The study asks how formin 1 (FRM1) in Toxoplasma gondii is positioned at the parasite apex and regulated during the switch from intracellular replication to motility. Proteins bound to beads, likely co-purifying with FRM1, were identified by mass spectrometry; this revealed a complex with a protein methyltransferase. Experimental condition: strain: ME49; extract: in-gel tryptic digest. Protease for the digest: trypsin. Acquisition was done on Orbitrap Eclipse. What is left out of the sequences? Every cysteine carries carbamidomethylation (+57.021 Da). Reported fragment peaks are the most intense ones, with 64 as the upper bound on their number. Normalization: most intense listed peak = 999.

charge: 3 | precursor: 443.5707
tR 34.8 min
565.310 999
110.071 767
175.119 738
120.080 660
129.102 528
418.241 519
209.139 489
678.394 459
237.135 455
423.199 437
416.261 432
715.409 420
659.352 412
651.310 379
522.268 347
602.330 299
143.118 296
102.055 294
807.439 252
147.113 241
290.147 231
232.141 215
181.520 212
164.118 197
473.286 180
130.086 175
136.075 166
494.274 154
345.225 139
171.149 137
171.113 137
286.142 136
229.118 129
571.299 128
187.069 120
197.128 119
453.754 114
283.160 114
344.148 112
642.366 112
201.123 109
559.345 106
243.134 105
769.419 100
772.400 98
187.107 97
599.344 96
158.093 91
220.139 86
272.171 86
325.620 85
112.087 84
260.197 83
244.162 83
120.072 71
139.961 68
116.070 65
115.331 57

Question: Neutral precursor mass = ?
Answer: Mass (neutral) 1327.690 Da, computed as (m/z − 1.00728) × 3.

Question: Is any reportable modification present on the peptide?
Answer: The answer is no.

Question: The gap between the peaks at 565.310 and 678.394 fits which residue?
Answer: Observed 113.084, residue mass 113.084, matched to leucine or isoleucine (L/I).

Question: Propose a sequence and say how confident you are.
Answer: HVADVELFKDR [firm, 99%]

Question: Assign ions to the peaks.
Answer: 175.119 y1 | 290.147 y2 | 418.241 y3 | 565.310 y4 | 283.160 y4++ | 678.394 y5 | 807.439 y6 | 453.754 y7++ | 237.135 b2 | 423.199 b4 | 522.268 b5 | 651.310 b6 | 158.093 y1-NH3 | 209.139 a2 | 494.274 a5 | 143.118 VA-CO internal | 171.113 VA internal | 201.123 VE-CO internal | 229.118 VE internal | 243.134 EL internal | 286.142 VAD internal | 344.148 DVE internal | 102.055 Imm-E | 110.071 Imm-H | 112.087 Imm-R-NH3 | 120.080 Imm-F

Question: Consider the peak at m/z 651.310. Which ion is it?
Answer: The ion b6 accounts for m/z 651.310: the first 6 residues (HVADVE), charge 1+.

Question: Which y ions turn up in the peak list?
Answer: y1, y2, y3, y4, y5, y6 and y7.